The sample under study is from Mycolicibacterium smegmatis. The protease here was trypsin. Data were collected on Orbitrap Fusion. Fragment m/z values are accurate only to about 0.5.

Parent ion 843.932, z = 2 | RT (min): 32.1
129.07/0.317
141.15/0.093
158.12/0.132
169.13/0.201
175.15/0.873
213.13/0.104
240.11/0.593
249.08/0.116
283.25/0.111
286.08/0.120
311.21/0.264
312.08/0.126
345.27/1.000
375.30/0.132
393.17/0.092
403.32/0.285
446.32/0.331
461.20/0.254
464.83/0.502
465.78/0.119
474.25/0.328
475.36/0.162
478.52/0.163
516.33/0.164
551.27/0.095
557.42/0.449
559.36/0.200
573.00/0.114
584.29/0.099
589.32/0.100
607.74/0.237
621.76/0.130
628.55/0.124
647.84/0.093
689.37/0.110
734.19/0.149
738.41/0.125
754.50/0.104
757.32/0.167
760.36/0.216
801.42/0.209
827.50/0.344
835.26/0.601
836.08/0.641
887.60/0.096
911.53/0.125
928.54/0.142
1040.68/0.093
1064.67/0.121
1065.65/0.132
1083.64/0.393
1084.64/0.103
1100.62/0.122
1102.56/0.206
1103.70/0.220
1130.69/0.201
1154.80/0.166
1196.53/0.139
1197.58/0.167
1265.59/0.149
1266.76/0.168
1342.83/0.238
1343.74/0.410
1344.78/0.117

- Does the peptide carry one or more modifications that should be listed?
  No modification to report.

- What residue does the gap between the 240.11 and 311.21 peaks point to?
  The match is alanine (A): gap 71.10, residue mass 71.04.

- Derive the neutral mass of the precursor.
  Multiplying (m/z − 1.00728) by 2 gives a neutral mass of 1685.849 Da.

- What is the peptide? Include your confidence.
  {"APAAYIGDNTRPDAVR": "99%"}

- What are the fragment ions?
  a2 141.15
y1-NH3 158.12
b2 169.13
y1 175.15
b3 240.11
a4 283.25
b4 311.21
y3 345.27
a5 446.32
y8(2+) 464.83
b5 474.25
y5 557.42
a6 559.36
precursor-H2O(2+) 835.26
y8-NH3 911.53
y8 928.54
y10 1100.62
a11 1102.56
b11 1130.69

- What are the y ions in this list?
  y1, y3, y5, y8 and y10.

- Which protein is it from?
  Cobaltochelatase, CobN subunit (cobN, A0QZ17), residues 1073 to 1088.

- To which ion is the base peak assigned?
  m/z 345.27 is due to y3, that is, the last 3 residues (AVR), charge 1+.